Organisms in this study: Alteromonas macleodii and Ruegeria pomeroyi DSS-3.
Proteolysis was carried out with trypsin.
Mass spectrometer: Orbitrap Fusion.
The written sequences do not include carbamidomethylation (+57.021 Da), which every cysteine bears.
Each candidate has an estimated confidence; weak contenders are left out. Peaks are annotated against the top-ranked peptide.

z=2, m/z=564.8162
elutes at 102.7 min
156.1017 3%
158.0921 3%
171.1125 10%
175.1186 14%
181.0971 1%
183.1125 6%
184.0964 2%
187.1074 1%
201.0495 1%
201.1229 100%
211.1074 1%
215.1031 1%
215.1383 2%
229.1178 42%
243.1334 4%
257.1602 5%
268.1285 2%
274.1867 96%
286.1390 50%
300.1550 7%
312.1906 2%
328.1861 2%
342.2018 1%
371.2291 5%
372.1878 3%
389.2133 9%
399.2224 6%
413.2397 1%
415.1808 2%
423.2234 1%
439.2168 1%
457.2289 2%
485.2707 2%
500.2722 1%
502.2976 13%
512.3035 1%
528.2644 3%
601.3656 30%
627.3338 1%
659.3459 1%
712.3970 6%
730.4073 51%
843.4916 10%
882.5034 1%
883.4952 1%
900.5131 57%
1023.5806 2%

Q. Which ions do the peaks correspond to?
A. 175.1186 -> y(1) +R | 274.1867 -> y(2) +V | 389.2133 -> y(3) +D | 502.2976 -> y(4) +I | 601.3656 -> y(5) +V | 730.4073 -> y(6) +E | 843.4916 -> y(7) +L | 900.5131 -> y(8) +G | 229.1178 -> b(2) +DL | 286.1390 -> b(3) +G | 399.2224 -> b(4) +L | 528.2644 -> b(5) +E | 627.3338 -> b(6) +V | 158.0921 -> y(1)-NH3 | 257.1602 -> y(2)-NH3 | 372.1878 -> y(3)-NH3 | 485.2707 -> y(4)-NH3 | 712.3970 -> y(6)-H2O | 413.2397 -> y(7)-H2O²⁺ | 882.5034 -> y(8)-H2O | 211.1074 -> b(2)-H2O | 268.1285 -> b(3)-H2O | 201.1229 -> a(2) | 371.2291 -> a(4) | 500.2722 -> a(5) | 171.1125 -> internal-LG | 187.1074 -> internal-DV-CO | 215.1031 -> internal-DV | 215.1383 -> internal-LE-CO | 243.1334 -> internal-LE | 300.1550 -> internal-GLE | 328.1861 -> internal-VID | 342.2018 -> internal-LEV | 457.2289 -> internal-EVID

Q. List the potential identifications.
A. DLGLEVIDVR
Confidence in the match: very high, 99%

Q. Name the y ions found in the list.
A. y1, y2, y3, y4, y5, y6, y7 and y8.

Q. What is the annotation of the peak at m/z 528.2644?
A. At m/z 528.2644 the ion is b(5), which denotes the first 5 residues (DLGLE), charge 1+.

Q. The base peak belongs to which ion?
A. At m/z 201.1229 the ion is a(2), which denotes the first 2 residues (DL), charge 1+, minus CO.

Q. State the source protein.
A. Protein HflC (hflC, Q5LTT2, Ruegeria pomeroyi), residues 157 to 166.